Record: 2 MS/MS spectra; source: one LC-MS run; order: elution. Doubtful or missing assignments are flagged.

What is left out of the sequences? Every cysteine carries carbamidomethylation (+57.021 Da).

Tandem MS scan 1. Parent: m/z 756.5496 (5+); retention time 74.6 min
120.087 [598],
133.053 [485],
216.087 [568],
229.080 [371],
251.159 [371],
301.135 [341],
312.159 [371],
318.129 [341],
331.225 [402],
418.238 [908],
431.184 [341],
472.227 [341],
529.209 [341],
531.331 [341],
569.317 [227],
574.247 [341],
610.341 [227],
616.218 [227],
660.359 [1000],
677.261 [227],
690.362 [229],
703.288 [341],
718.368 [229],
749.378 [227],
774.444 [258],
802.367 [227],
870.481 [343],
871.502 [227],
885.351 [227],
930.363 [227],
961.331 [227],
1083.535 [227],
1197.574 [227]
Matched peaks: y4 at 418.238, y5 +L at 531.331, y6 +E at 660.359, b3 +TTD at 318.129, b6 +MNN at 677.261
Proposed sequence: TTDMNNMCMFDGYTHYLNLVLVNCPIELSGVR as its M+1 isotope
Posterior probability: 0.45
Also possible: TTDMNNMCMFDGYTHYLN(deam)LVLVNCPIELSGVR (prob. 0.05); TTDMNNMCMFDGYTHYLNLVLVN(deam)CPIELSGVR (prob. 0.05)
Either deamidation, or the instrument picked a heavier isotope.

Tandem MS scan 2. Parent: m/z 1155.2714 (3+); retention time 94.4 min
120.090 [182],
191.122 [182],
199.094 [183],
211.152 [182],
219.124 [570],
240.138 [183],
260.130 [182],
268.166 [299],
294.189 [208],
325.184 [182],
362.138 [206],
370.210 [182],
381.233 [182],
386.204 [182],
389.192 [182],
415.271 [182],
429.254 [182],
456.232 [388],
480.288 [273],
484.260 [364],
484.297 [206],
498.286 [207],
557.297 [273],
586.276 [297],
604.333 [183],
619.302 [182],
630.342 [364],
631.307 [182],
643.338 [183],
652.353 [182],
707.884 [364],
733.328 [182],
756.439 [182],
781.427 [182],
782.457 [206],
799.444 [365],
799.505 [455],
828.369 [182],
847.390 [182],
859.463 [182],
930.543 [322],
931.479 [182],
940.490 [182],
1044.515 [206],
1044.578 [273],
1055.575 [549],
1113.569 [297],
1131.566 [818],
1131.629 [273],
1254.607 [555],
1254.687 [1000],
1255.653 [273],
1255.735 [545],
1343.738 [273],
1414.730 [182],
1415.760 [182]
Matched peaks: y11 at 1254.687, b8 at 859.463, b12 at 1131.566, b14 +LV at 1343.738, y28-18^2 at 1415.760, b12-18 at 1113.569
Proposed sequence: FPLGISFPAGSGLVAFAAVTGTM(ox)PLNMPESVLVR as its M+1 isotope
Posterior probability: 0.50

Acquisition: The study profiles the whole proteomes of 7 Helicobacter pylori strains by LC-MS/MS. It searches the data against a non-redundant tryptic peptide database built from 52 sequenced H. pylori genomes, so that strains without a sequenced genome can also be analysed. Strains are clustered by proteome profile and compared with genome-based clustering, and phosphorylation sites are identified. The sample: organism: Helicobacter pylori. Enzyme used for proteolysis: trypsin.